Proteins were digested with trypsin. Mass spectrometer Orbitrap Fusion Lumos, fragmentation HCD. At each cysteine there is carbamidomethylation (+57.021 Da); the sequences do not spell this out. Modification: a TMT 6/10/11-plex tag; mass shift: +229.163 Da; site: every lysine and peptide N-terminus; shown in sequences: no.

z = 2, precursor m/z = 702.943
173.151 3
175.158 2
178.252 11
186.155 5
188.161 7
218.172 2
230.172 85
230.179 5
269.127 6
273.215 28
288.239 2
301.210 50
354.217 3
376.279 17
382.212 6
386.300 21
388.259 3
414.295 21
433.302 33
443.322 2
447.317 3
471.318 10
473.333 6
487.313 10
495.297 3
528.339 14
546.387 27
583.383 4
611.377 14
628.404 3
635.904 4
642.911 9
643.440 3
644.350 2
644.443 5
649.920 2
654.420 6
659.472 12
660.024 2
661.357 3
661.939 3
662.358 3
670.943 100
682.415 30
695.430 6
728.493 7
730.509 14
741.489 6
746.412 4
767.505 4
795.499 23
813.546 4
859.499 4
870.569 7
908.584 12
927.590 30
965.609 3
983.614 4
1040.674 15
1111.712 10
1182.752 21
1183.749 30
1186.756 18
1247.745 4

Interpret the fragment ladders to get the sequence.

The precursor's neutral mass is 1403.871 Da, given m/z 702.943 and charge 2+.

Reading from the C-terminal end, the y series starts at water plus a proton (19.018):
y1 376.279: +357.261 = K(+229.16)
y2 433.302: +57.023 = G
y3 546.387: +113.085 = L/I
y4 659.472: +113.085 = L/I
y5 730.509: +71.037 = A
MH+ exceeds the last y ion by 674.37, corresponding to a stretch that the mass alone does not identify

b ladder (N-terminus first), start = proton (1.007):
b1 301.210: +300.203 = A with the terminal +229.16
b2 414.295: +113.085 = L/I
b3 471.318: +57.023 = G
b4 528.339: +57.021 = G
b6 746.412: +218.073 = a gap consistent with A + M(+15.99), or M + S
b7 859.499: +113.087 = L/I
Subtract the last b ion from the whole peptide (MH+, less water): 527.37 = a stretch that the mass alone does not identify

Given the precursor mass, the b ion at 528.339 and the y ion at 730.509 break bonds that are 147.04 apart: M(+15.99)

The match is AIGGM[Oxidation]AILGK (calculated mass 1403.858 Da). These steps cannot tell L from I.

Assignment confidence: very high
Explained peaks: 230.172: tag ion | 273.215: a1+ | 301.210: b1+ | 376.279: y1+ | 386.300: a2+ | 414.295: b2+ | 433.302: y2+ | 443.322: a3+ | 471.318: b3+ | 528.339: b4+ | 546.387: y3+ | 611.377: b5-CH4SO+ | 659.472: y4+ | 670.943: precursor-CH4SO++ | 682.415: b6-CH4SO+ | 730.509: y5+ | 746.412: b6+ | 795.499: b7-CH4SO+ | 813.546: y6-CH4SO+ | 859.499: b7+ | 870.569: y7-CH4SO+ | 908.584: b8-CH4SO+ | 927.590: y8-CH4SO+ | 965.609: b9-CH4SO+ | 1040.674: y9-CH4SO+